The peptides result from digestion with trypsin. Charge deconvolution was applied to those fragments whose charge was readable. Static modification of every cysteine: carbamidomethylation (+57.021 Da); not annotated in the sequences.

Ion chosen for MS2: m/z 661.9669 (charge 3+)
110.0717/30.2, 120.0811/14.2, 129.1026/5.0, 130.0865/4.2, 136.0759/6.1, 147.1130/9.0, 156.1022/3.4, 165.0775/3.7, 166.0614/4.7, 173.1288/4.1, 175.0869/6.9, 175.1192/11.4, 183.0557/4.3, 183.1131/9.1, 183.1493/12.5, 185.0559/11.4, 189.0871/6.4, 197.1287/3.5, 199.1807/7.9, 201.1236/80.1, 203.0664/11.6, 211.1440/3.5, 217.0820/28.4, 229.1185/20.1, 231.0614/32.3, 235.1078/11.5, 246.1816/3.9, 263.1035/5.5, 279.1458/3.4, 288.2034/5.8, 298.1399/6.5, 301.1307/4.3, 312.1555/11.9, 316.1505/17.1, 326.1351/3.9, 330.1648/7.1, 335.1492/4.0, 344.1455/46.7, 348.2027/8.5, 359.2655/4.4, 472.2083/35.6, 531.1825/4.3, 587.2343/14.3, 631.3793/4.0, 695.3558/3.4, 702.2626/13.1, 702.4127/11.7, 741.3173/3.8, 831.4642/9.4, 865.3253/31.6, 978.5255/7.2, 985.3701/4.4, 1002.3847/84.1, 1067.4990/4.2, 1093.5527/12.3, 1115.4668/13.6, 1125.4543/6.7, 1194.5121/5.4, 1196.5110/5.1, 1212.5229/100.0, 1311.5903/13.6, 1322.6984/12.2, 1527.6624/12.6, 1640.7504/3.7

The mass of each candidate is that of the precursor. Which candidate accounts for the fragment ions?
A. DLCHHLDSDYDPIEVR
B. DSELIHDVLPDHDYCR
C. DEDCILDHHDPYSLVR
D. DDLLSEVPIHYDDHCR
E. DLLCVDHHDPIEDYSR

Candidate D, DDLLSEVPIHYDDHCR. Matched b and y ions stand at 2 for A, 4 for B, 1 for C, 14 for D and 3 for E.

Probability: 0.99
Identified fragments: immonium H = 110.0717, immonium Y = 136.0759, internal-LS-CO = 173.1288, y1 = 175.1192, internal-LS-H2O = 183.1131, internal-PI-CO = 183.1493, internal-SE-CO = 189.0871, internal-VP = 197.1287, internal-LS = 201.1236, a2 = 203.0664, internal-PI = 211.1440, internal-SE = 217.0820, internal-DL = 229.1185, b2 = 231.0614, internal-HY = 301.1307, internal-LSE-H2O = 312.1555, a3 = 316.1505, b3-H2O = 326.1351, internal-LSE = 330.1648, y2 = 335.1492, b3 = 344.1455, internal-PIH = 348.2027, y3 = 472.2083, internal-HYDD = 531.1825, y4 = 587.2343, y5 = 702.2626, internal-PIHYDD = 741.3173, y6 = 865.3253, y7 = 1002.3847, y8 = 1115.4668, y9-H2O = 1194.5121, y9 = 1212.5229, y10 = 1311.5903, y12 = 1527.6624, y13 = 1640.7504